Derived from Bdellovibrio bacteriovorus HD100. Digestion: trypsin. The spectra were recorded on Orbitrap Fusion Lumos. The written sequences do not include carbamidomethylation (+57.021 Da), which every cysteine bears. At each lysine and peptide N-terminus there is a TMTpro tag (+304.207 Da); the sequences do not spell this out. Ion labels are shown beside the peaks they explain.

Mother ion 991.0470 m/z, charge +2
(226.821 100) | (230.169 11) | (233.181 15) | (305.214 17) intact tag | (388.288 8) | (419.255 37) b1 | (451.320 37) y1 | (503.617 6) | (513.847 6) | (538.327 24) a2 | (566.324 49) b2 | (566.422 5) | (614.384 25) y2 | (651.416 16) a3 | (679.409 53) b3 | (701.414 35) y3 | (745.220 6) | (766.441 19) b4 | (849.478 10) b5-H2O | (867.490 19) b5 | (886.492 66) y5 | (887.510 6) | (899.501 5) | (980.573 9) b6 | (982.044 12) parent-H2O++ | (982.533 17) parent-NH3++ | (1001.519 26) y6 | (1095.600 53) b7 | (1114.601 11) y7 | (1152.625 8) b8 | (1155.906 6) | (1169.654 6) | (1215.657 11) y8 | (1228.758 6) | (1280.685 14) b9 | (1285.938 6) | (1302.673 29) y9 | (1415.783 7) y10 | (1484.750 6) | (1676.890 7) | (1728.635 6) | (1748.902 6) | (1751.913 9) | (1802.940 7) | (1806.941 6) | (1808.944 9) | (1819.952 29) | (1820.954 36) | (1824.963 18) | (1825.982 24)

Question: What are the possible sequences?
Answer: NFISTLDGQSYK
Match confidence: 99%

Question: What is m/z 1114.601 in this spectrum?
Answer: That peak, m/z 1114.601, is y7: the last 7 residues (LDGQSYK), charge 1+.

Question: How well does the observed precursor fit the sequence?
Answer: The calculated m/z comes out at 991.0479, for an error of -1.0 ppm.

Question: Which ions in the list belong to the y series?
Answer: y1, y2, y3, y5, y6, y7, y8, y9 and y10.

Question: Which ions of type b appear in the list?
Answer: b1, b2, b3, b4, b5, b6, b7, b8 and b9.